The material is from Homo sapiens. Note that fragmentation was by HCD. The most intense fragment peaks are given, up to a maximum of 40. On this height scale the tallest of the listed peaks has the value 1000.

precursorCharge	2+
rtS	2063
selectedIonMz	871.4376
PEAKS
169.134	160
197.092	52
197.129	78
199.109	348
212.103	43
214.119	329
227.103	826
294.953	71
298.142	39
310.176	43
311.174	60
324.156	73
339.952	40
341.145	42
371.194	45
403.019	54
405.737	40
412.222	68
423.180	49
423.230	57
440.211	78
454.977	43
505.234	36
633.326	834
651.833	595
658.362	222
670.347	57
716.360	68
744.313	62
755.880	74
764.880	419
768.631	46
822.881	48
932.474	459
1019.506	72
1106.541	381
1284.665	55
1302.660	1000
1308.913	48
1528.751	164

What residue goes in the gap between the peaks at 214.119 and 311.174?
Gap: 97.055 | Match: proline (P) | Residue mass: 97.053

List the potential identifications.
  VNPEPVSSPTTPPEYK (high, 99%)

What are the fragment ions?
169.134: internal-PV-CO, 197.092: b_2-NH3, 197.129: internal-PV, 199.109: internal-PT, 212.103: internal-NP, 214.119: b_2, 227.103: internal-PE, 310.176: y_2, 311.174: b_3, 324.156: internal-PEP, 341.145: internal-NPE, 371.194: internal-PVSS, 412.222: a_4, 440.211: b_4, 633.326: y_5, 651.833: y_12 2+, 716.360: y_13 2+, 755.880: y_14-H2O 2+, 764.880: y_14 2+, 932.474: y_8, 1019.506: y_9, 1106.541: y_10, 1302.660: y_12, 1528.751: y_14

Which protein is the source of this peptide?
Cerebellar degeneration-related protein 2 (CDR2, Q01850), residues 408 to 423.

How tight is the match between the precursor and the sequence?
The calculated m/z is 871.4358, so the error is +2.1 ppm.

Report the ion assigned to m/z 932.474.
m/z 932.474 is labelled y_8, which refers to the last 8 residues (PTTPPEYK), charge 1+.

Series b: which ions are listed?
b2, b3 and b4.